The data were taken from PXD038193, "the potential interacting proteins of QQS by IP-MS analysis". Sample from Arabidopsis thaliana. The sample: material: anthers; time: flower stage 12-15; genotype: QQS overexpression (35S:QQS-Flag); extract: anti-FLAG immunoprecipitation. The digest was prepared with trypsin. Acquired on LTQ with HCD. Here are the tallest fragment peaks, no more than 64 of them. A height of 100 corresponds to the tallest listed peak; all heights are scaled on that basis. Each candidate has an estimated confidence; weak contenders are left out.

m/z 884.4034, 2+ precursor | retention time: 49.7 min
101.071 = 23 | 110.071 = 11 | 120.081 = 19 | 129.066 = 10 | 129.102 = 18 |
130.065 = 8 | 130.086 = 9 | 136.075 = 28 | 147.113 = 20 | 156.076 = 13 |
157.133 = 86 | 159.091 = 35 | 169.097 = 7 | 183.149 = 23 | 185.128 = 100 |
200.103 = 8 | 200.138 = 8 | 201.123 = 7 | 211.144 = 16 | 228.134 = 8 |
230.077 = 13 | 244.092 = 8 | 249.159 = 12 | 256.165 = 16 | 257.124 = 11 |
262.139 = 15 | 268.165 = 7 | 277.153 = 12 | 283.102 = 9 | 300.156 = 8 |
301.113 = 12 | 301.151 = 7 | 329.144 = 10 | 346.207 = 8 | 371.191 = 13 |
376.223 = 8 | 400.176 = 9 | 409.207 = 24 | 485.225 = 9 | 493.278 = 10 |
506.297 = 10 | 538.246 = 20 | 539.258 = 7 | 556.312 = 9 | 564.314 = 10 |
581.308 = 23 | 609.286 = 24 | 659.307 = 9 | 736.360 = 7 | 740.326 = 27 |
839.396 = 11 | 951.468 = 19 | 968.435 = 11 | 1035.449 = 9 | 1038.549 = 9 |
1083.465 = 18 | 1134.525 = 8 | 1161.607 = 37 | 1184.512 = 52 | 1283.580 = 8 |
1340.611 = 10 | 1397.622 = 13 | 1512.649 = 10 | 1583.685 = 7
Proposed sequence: ALADGGVTDEVMAEFDK
Estimated confidence: 90%
Modified residues: none; Theoretical neutral mass: 1766.8033 Da; Share of listed intensity explained: 56%; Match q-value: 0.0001; Residues the ladder does not order: A1-L2
Matched peaks:
120.081	immonium F
129.102	y1-H2O+
130.086	y1-NH3+
147.113	y1+
157.133	a2+
185.128	b2+
201.123	int. VT
230.077	int. DGG
244.092	int. ADG
256.165	b3+
262.139	y2+
300.156	int. LAD
301.113	int. ADGG
329.144	int. DGGV
371.191	b4+
409.207	y3+
538.246	y4+
609.286	y5+
740.326	y6+
839.396	y7+
968.435	y8+
1083.465	y9+
1184.512	y10+
1283.580	y11+
1340.611	y12+
1397.622	y13+
1512.649	y14+
1583.685	y15+
Probable co-eluting peptide: ESSFYGGHGIVGAQVPLGC[+57.0215]GIAFAQK (3+, m/z 884.11): y3+ 346.207, y4+ 493.278, y5+ 564.314, y9+ 951.468, b10+ 1035.449, b11+ 1134.525, y11+ 1161.607